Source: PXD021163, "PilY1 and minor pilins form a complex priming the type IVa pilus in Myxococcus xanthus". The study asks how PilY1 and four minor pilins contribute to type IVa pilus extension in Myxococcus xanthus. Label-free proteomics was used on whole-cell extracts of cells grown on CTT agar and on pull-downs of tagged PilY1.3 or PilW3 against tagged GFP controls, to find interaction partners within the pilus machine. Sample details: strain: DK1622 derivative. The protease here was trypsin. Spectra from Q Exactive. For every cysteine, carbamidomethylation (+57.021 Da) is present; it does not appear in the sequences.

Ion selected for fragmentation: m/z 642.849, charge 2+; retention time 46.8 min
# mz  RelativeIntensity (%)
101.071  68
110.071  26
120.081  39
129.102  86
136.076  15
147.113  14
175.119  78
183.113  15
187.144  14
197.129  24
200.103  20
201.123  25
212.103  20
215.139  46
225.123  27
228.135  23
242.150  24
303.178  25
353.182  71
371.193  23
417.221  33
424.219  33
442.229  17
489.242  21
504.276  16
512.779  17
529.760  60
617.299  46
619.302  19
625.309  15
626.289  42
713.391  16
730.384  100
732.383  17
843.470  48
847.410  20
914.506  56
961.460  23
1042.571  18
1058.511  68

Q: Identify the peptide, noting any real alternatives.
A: ELQAILQENAR
Est. probability: 99%
Lower-ranked matches: nothing close

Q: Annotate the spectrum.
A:
101.07	imm. Q
175.12	y1+
200.10	internal QA
215.14	a2+
225.12	b2-H2O+
242.15	internal LQ
353.18	b3-H2O+
371.19	b3+
424.22	b4-H2O+
442.23	b4+
489.24	y4+
512.78	y9-H2O++
617.30	y5+
730.38	y6+
843.47	y7+
914.51	y8+
1042.57	y9+

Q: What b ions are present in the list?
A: b3 and b4.

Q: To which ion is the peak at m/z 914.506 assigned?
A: It is y8+ at m/z 914.506: the last 8 residues (AILQENAR), charge 1+.

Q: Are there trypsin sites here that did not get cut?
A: There are none.

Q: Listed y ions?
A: y1, y4, y5, y6, y7, y8 and y9.